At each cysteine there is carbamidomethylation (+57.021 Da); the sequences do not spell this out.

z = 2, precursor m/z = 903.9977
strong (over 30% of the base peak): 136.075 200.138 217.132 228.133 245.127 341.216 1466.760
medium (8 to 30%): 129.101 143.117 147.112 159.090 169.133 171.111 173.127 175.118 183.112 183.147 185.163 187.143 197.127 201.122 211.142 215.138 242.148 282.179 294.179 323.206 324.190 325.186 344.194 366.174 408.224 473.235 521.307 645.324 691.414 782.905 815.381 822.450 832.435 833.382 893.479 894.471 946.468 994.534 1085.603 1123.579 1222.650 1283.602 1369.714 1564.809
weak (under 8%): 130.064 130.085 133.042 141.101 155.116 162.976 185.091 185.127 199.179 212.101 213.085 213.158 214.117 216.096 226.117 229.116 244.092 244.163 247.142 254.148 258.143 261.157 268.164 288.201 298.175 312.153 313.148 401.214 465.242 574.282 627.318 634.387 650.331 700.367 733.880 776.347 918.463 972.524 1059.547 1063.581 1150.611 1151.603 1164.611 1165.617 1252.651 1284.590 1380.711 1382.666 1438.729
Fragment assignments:
- 129.10: y1-H2O
- 130.09: y1-NH3
- 143.12: int. GL-CO
- 147.11: y1
- 171.11: int. GL
- 183.15: int. IP-CO
- 200.14: a2
- 201.12: int. VE-CO
- 211.14: int. IP
- 217.13: int. PF-CO
- 228.13: b2
- 229.12: int. VE
- 245.13: int. PF
- 247.14: int. FV
- 294.18: y2
- 323.21: b3-H2O
- 324.19: b3-NH3
- 341.22: b3
- 344.19: int. PFV
- 408.22: y3
- 473.24: int. PFVE
- 521.31: y4
- 574.28: int. PFVET
- 634.39: y5
- 645.32: int. PFVETA
- 691.41: y6
- 733.88: y13^2+
- 822.45: y7
- 893.48: y8
- 994.53: y9
- 1123.58: y10
- 1222.65: y11
- 1369.71: y12
- 1466.76: y13
Call: NLIPFVETAMGLLNFK
Estimated probability: 99%
Error: +3.2 ppm
Backbone bonds with an ion: 14 of 15
Neutral mass: 1805.981 Da
Cleavage: one end was not made by the enzyme
Order not shown by the fragments: N1-L2

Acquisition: Sample source (organism): Mus musculus. Sample conditions: genotype: wild type. Protease for the digest: trypsin. Precursors were fragmented using HCD; instrument: Q Exactive Plus.